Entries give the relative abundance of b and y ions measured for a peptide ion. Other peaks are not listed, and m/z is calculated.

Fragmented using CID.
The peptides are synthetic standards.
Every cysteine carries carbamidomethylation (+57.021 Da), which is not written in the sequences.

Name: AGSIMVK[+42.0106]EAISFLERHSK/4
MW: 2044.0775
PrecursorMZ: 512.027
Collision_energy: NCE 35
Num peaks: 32
216.098 1 b3
329.182 4 b4
335.182 1 y8^3
365.202 10 b7^2
371.204 5 y3
372.877 5 y9^3
385.219 1 y6^2
396.556 4 y10^3
429.723 2 b8^2
439.570 3 y11^3
458.754 6 y7^2
460.222 8 b5
465.242 7 b9^2
496.272 48 y12^3
502.270 33 y8^2
529.295 40 y13^3
558.812 42 y9^2
559.291 40 b6
572.975 27 y14^3
594.330 48 y10^2
604.654 1 b16^3
610.670 9 y15^3
633.665 2 b17^3
638.834 1 b12^2
639.680 25 y16^3
658.852 100 y11^2
729.396 3 b7
743.904 22 y12^2
793.438 6 y13^2
858.439 5 b8
858.959 5 y14^2
929.476 1 b9

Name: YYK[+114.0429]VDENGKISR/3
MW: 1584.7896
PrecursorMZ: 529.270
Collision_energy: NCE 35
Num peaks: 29
175.119 5 y1
252.169 2 y4^2
262.151 6 y2
280.679 2 y5^2
285.140 2 b3^2
327.134 4 b2
337.701 15 y6^2
375.235 18 y3
392.187 2 b5^2
402.222 28 y7^2
456.709 9 b6^2
459.736 21 y8^2
503.330 19 y4
509.270 76 y9^2
513.730 15 b7^2
542.241 4 b8^2
560.352 6 y5
569.272 15 b3
606.288 3 b9^2
630.339 100 y10^2
662.830 3 b10^2
668.340 16 b4
674.394 3 y6
706.346 4 b11^2
711.870 11 y11^2
783.367 11 b5
803.437 2 y7
912.410 7 b6
918.464 2 y8

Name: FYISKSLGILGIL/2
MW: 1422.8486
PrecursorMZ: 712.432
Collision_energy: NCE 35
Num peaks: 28
245.186 7 y2
302.207 8 y3
311.139 31 b2
415.292 36 y4
424.223 16 b3
500.824 2 y10^2
505.289 2 b9^2
511.255 9 b4
528.376 5 y5
557.366 10 y11^2
561.832 4 b10^2
585.397 22 y6
590.342 43 b11^2
638.897 16 y12^2
639.350 17 b5
646.884 66 b12^2
698.481 5 y7
726.382 7 b6
785.513 12 y8
839.466 50 b7
896.488 12 b8
913.608 13 y9
1000.640 45 y10
1009.572 100 b9
1113.724 42 y11
1122.656 57 b10
1179.677 66 b11
1292.761 4 b12

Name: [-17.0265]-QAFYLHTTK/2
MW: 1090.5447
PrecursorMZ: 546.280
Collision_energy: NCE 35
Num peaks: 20
183.076 1 b2
243.637 1 y4^2
248.160 10 y2
330.145 12 b3
349.208 32 y3
372.179 6 b6^2
381.711 29 y6^2
422.703 1 b7^2
455.245 48 y7^2
473.227 6 b8^2
486.267 95 y4
490.764 6 y8^2
493.208 56 b4
599.351 100 y5
606.292 11 b5
743.351 30 b6
762.414 33 y6
844.399 18 b7
909.483 4 y7
945.446 18 b8

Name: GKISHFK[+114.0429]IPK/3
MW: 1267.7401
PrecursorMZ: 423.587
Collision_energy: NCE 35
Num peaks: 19
147.113 2 y1
186.124 10 b2
244.166 10 y2
262.153 5 b5^2
299.208 3 b3
335.687 4 b6^2
357.250 6 y3
373.732 12 y5^2
386.240 2 b4
442.261 11 y6^2
456.756 10 b7^2
485.777 21 y7^2
513.298 17 b8^2
523.299 11 b5
542.319 100 y8^2
561.825 9 b9^2
599.388 12 y4
606.367 1 y9^2
746.456 8 y5

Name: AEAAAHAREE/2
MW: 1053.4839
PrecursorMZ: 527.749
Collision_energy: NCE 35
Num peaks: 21
201.087 9 b2
272.124 22 b3
321.154 11 y5^2
343.161 13 b4
356.672 12 y6^2
389.701 6 b8^2
392.191 20 y7^2
414.198 6 b5
427.709 100 y8^2
433.204 14 y3
454.223 19 b9^2
492.231 17 y9^2
504.241 45 y4
551.257 15 b6
622.294 11 b7
641.300 67 y5
712.337 38 y6
778.395 3 b8
783.374 15 y7
854.411 20 y8
907.438 1 b9

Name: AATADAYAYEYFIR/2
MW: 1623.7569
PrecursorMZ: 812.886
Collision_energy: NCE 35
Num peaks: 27
244.129 1 b3
288.203 10 y2
315.166 4 b4
430.193 8 b5
435.271 31 y3
501.230 14 b6
562.774 5 y8^2
598.335 43 y4
655.806 4 y10^2
664.294 28 b7
691.325 12 y11^2
727.377 48 y5
735.331 48 b8
741.849 23 y12^2
777.367 10 y13^2
890.441 85 y6
898.394 20 b9
961.478 100 y7
1027.437 20 b10
1124.541 80 y8
1190.500 17 b11
1195.578 26 y9
1310.605 23 y10
1337.568 8 b12
1381.642 3 y11
1450.652 10 b13
1482.690 3 y12

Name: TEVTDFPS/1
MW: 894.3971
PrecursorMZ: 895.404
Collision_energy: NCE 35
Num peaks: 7
330.166 1 b3
350.171 4 y3
546.241 5 b5
566.246 3 y5
665.314 12 y6
693.309 100 b6
790.362 3 b7

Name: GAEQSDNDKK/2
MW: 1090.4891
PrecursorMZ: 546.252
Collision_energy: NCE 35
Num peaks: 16
258.108 22 b3
275.208 44 y2
353.672 9 y6^2
386.167 9 b4
390.235 6 y3
417.701 3 y7^2
473.199 100 b5
482.223 12 y8^2
504.278 47 y4
588.226 3 b6
619.305 31 y5
706.337 56 y6
817.296 44 b8
834.395 28 y7
945.391 22 b9
963.438 9 y8